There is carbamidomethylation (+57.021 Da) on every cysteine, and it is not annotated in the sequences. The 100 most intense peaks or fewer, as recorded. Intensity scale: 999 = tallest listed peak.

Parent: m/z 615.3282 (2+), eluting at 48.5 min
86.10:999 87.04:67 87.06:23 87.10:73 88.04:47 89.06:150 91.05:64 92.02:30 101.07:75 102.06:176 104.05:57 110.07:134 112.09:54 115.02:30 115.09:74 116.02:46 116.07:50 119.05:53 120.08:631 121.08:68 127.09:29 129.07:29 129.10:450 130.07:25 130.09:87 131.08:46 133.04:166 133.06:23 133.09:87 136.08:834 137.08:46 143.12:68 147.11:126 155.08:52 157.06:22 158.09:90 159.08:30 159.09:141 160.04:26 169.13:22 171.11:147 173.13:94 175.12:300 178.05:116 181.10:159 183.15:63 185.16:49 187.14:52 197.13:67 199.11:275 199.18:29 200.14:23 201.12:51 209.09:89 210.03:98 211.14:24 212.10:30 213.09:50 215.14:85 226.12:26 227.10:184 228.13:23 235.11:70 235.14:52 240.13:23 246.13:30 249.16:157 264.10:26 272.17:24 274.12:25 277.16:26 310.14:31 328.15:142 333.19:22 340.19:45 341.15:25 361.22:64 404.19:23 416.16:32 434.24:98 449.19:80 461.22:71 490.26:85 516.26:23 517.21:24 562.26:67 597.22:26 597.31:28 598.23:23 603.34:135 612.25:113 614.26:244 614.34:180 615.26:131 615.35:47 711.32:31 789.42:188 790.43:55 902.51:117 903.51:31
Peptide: TPELWLESVR
P(correct): 0.99
Modified residues: none
Calculated monoisotopic mass: 1228.6452 Da
Precursor mass error: -2.7 ppm
Share of listed intensity explained: 33%
Bond coverage: 7 of 9
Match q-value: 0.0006
Precursor neutral mass: 1228.642 Da
Peak assignments:
| m/z | ion |
|---|---|
| 175.12 | y1 |
| 361.22 | y3 |
| 490.26 | y4 |
| 603.34 | y5 |
| 789.42 | y6 |
| 902.51 | y7 |
| 199.11 | b2 |
| 328.15 | b3 |
| 158.09 | y1-NH3 |
| 181.10 | b2-H2O |
| 310.14 | b3-H2O |
| 171.11 | a2 |
| 340.19 | internal-PEL |
| 86.10 | imm L/I |
| 102.06 | imm E |
| 112.09 | imm R-NH3 |
| 159.09 | imm W |
| 87.10 | imm L/I isotope |
| 790.43 | y6 isotope |
| 903.51 | y7 isotope |

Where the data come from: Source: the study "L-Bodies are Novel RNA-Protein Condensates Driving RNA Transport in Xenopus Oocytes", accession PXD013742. The sample analysed here came from Xenopus laevis. Sample conditions: material: oocyte lysate, cross-linked, size-exclusion void-volume fractions; time: stage II oocyte. Digest: trypsin. Data acquired on Q Exactive.